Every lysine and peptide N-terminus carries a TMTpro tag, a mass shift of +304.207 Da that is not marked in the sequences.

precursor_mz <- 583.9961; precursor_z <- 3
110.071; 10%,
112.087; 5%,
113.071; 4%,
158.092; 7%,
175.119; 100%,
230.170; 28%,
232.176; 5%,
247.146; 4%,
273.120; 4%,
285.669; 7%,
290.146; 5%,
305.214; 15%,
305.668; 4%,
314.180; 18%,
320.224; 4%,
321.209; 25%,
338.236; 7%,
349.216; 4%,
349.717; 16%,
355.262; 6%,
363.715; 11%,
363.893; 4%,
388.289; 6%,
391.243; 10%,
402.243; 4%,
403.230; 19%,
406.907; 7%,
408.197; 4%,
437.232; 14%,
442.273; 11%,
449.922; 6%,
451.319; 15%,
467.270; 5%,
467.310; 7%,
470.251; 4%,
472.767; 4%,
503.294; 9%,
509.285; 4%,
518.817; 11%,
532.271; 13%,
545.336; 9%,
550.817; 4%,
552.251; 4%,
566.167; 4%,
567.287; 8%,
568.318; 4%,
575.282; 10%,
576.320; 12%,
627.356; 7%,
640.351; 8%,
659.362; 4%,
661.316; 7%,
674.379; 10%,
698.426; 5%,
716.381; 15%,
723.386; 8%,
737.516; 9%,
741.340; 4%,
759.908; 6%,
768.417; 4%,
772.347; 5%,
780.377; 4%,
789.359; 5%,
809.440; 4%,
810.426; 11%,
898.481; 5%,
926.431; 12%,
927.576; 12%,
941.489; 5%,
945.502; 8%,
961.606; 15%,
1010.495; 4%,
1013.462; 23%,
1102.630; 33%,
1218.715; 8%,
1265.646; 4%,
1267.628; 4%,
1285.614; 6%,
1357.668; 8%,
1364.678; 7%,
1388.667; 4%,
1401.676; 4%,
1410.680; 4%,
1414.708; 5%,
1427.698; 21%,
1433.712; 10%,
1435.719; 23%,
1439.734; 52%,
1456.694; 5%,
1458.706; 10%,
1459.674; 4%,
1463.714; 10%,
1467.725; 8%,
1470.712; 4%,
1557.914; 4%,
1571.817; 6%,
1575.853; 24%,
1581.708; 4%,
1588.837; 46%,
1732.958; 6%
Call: KSHQEELDR
Reliability: 0.99
Elemental formula: C62[13C]14H126N18[15N]4O24; Precursor error: -0.1 ppm; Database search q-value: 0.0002; Protein's organism: Mus musculus
Fragment assignments: {"imm. H": 110.07, "imm. R-NH3": 112.09, "y1-NH3": 158.09, "y1": 175.12, "y2-NH3": 273.12, "y2": 290.15, "cleaved tag": 305.21, "y3": 403.23, "y4": 532.27, "b4(2+)": 545.34, "y5": 661.32, "b6(2+)": 674.38, "b1": 737.52, "y6-NH3": 772.35, "y7": 926.43, "b3": 961.61, "y8": 1013.46, "b5": 1218.72, "b8": 1575.85}

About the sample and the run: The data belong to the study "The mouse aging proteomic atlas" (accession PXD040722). organism=Mus musculus. Proteins were proteolysed with trypsin. Instrument = Orbitrap Fusion Lumos.